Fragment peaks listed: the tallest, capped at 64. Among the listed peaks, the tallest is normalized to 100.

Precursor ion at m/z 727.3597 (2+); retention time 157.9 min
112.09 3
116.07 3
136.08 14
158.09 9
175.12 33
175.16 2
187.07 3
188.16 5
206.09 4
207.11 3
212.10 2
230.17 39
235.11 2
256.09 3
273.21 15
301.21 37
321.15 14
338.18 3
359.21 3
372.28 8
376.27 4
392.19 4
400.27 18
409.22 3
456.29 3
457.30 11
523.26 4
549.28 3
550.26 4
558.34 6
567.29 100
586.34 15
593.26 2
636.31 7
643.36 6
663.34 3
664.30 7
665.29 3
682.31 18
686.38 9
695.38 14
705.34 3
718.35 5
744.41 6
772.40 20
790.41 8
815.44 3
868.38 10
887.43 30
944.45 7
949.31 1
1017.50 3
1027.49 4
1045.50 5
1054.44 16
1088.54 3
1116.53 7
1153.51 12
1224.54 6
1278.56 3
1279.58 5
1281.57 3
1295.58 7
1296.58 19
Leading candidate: (+229.16)-AVGEGEDGTAYR
Assignment confidence: near certain
Runners-up: none close
Modified residues: a TMT 6/10/11-plex tag on the N-terminus
Error: +0.0 ppm
Explained intensity: 80%
Cleavages seen: 11 of 11
From protein: Uncharacterized protein (CHLRE_12g511750v5, A8IKV8)
Taxon: Chlamydomonas reinhardtii
Order taken from the database: none
Assigned peaks:
  567.29 y5
  230.17 whole tag
  301.21 b1
  175.12 y1
  887.43 b7
  772.40 b6
  400.27 b2
  682.31 y6
  1054.44 y10
  273.21 a1
  586.34 b4
  321.15 y2-NH3
  136.08 Imm-Y
  1153.51 y11
  457.30 b3
  868.38 y8
  158.09 y1-NH3
  372.28 a2
  664.30 y6-H2O
  1116.53 b10
  944.45 b8
  643.36 b5
  744.41 a6
  558.34 a4
  1045.50 b9
  718.35 prec-H2O 2+
  550.26 y5-NH3
  1027.49 b9-H2O
  392.19 y3-NH3
  549.28 y5-H2O
  409.22 y3
  112.09 Imm-R-NH3
  207.11 internal-AY-CO
  1017.50 a9
  1088.54 a10
  187.07 internal-GE
  665.29 y6-NH3
  338.18 y2
  235.11 internal-AY

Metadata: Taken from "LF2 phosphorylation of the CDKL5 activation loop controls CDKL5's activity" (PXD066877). Taxonomy: Chlamydomonas reinhardtii. Conditions of this sample: method: TMT 6-plex, Q Exactive Plus. The digesting enzyme was trypsin. The experiment used HCD for fragmentation.